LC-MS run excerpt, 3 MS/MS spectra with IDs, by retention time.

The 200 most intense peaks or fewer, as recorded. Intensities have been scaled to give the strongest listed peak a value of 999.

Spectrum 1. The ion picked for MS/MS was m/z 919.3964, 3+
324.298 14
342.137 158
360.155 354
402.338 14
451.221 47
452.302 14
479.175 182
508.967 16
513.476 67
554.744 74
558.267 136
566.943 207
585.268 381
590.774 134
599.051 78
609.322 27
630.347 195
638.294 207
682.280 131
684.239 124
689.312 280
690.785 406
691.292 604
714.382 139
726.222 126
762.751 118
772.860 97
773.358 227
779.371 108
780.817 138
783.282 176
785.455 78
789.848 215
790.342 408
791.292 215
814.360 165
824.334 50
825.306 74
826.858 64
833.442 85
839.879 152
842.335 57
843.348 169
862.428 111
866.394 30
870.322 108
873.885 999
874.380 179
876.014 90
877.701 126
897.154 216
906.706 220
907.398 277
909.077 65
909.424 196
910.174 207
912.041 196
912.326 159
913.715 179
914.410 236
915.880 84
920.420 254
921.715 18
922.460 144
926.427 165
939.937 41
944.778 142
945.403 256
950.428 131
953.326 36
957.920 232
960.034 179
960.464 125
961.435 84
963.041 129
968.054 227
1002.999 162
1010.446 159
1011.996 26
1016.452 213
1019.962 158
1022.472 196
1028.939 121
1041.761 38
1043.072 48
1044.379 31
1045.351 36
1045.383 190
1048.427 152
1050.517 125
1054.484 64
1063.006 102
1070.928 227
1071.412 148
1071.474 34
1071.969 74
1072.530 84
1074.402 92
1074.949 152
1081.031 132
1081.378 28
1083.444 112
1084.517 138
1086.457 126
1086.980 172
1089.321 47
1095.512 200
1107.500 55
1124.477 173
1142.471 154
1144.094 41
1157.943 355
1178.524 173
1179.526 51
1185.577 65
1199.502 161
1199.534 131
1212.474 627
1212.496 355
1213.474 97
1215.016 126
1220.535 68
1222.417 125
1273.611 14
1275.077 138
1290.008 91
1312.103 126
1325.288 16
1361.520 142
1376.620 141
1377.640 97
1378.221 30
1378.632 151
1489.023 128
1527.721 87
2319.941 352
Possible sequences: {"GSSQGPAPC[+57.0215]PAPAPTPAPASSSSC[+57.0215]C[+57.0215]GSGR": 0.90}
Interpreted peaks: 342.137 (b4-18); 360.155 (b4); 479.175 (y9(2+)); 585.268 (b7); 682.280 (y14-17(2+)); 690.785 (y14(2+)); 691.292 (y14(2+)+i); 780.817 (y16-18(2+)); 783.282 (y7); 789.848 (y16(2+)); 824.334 (b9-18); 825.306 (b9-17); 842.335 (b9); 870.322 (y8); 873.885 (y18(2+)); 874.380 (y18(2+)+i); 913.715 (p-17(3+)); 957.920 (y20(2+)); 1010.446 (b11); 1028.939 (y21-18(2+)); 1044.379 (y10); 1086.457 (y22(2+)); 1107.500 (b12); 1178.524 (b13); 1179.526 (b13+i); 1212.474 (y12); 1213.474 (y12+i); 1376.620 (b15)

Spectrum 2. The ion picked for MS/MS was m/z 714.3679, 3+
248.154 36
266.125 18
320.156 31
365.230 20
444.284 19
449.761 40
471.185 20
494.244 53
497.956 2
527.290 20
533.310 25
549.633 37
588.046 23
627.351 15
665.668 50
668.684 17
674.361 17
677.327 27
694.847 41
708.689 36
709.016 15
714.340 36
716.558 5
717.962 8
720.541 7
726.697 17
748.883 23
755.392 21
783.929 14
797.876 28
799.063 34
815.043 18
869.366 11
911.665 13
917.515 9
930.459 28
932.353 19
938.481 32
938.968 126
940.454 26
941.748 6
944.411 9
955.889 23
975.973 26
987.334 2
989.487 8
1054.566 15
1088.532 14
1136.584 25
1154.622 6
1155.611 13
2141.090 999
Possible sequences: {"HKVYAC[+57.0215]EVTHQGLSSPVTK": 0.90}
Interpreted peaks: 248.154 (b2-18); 365.230 (b3); 444.284 (y4); 449.761 (y9-18(2+)); 494.244 (b8(2+)); 527.290 (y10(2+)); 627.351 (y12(2+)); 668.684 (y18(3+)); 677.327 (b11(2+)); 708.689 (p-17(3+)); 938.481 (y17(2+)); 938.968 (b17-17(2+)); 989.487 (b18-17(2+)); 1088.532 (b9); 1154.622 (y11); 2141.090 (p)

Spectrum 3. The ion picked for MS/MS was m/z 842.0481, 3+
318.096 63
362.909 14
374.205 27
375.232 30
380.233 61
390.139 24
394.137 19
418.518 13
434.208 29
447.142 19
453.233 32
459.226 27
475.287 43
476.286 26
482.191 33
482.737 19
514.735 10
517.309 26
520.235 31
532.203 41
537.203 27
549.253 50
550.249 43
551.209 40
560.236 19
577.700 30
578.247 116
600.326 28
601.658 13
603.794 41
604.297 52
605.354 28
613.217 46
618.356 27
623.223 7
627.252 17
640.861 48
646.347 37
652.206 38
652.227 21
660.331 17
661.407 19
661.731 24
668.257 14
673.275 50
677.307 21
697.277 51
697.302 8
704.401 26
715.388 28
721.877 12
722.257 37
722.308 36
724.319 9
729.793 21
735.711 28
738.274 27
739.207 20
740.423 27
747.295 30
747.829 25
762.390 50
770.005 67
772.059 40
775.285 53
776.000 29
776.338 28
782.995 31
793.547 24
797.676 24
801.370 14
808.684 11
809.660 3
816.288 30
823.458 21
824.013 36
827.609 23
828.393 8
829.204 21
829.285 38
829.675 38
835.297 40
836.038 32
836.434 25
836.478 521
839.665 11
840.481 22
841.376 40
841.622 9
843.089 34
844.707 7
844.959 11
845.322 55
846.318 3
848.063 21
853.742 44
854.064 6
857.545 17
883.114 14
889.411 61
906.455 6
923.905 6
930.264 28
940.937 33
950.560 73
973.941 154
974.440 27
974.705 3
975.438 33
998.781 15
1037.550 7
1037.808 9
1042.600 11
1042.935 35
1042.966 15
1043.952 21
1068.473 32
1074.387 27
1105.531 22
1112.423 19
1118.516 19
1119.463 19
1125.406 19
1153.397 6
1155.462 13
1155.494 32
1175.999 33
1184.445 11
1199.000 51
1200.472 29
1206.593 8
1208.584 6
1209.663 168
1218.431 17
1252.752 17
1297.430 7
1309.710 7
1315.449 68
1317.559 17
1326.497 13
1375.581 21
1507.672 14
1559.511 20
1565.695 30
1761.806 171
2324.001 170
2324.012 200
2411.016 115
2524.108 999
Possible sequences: {"ISDDFGEC[+57.0215]C[+57.0215]C[+57.0215]APYLPGGLHSIR": 0.90}
Interpreted peaks: 318.096 (internal SDD); 375.232 (y3); 475.287 (y9(2+)); 550.249 (a5); 560.236 (b5-18); 578.247 (b5); 605.354 (y11(2+)); 640.861 (y12(2+)); 836.038 (p-18(3+)); 836.478 (y8); 973.941 (y17(2+)); 974.440 (y17(2+)+i); 1209.663 (y11); 1297.430 (b11-18); 1315.449 (b11); 2324.001 (y20); 2411.016 (y21); 2524.108 (p)

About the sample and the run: Digestion of the proteins employed trypsin. The peptides were measured on Q Exactive.